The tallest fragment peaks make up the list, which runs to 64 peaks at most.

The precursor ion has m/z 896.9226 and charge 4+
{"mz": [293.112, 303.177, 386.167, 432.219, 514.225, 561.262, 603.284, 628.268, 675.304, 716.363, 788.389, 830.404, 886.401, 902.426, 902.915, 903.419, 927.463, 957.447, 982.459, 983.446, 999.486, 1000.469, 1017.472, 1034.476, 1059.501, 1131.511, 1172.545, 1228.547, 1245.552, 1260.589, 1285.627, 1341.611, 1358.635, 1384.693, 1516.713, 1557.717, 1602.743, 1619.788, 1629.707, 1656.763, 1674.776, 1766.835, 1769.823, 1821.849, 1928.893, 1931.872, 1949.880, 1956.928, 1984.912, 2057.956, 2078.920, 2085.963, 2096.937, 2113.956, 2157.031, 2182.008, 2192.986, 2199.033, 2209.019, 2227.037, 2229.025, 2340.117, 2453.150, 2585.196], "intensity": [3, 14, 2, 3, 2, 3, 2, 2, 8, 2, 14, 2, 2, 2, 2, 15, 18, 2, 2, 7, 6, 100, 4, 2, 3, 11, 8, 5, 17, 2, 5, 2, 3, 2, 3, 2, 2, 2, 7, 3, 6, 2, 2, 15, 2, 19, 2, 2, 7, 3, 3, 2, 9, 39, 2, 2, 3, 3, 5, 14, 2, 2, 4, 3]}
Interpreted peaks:
ion	m/z
y2	303.177
y3	432.219
y4	561.262
y5	675.304
y6	788.389
y8	1000.469
y9	1131.511
y10	1245.552
y11	1358.635
b4	386.167
b5	514.225
b6	628.268
b9	1017.472
b11	1260.589
b13	1516.713
b15	1674.776
b16	1821.849
b17	1984.912
b18	2113.956
b19	2227.037
b20	2340.117
b22	2585.196
y8-H2O	982.459
y8-NH3	983.446
b8-NH3	886.401
b15-H2O	1656.763
b16-H2O^2+	902.426
b16-NH3^2+	902.915
b18-NH3	2096.937
b19-H2O	2209.019
a17	1956.928
a18	2085.963
a19	2199.033
int(YE)	293.112
Candidate: ADAQQNKFNKDQQSAFYEILNMPN(deam)LNEEQR [98%]
Modified residues: deamidation on N24
Formula: C153H234N44O54S
Mass error: -0.7 ppm
Explained intensity: 70%
Backbone bonds with an ion: 19 of 29
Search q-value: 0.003
Protein match: Immunoglobulin G-binding protein A (spa, P38507)
Protein positions: 93-122

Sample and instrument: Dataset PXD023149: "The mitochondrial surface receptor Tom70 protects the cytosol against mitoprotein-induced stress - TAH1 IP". In terms of species, the sample is from Saccharomyces cerevisiae. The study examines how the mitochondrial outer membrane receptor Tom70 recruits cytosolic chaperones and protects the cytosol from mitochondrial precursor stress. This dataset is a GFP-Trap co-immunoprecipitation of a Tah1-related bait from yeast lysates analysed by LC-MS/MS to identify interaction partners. Conditions of this sample: material: cell lysate; extract: GFP-Trap immunoprecipitate. Protease used: trypsin. MS used: Q Exactive HF. Fragments with a clear isotope pattern were recalculated as singly charged ions.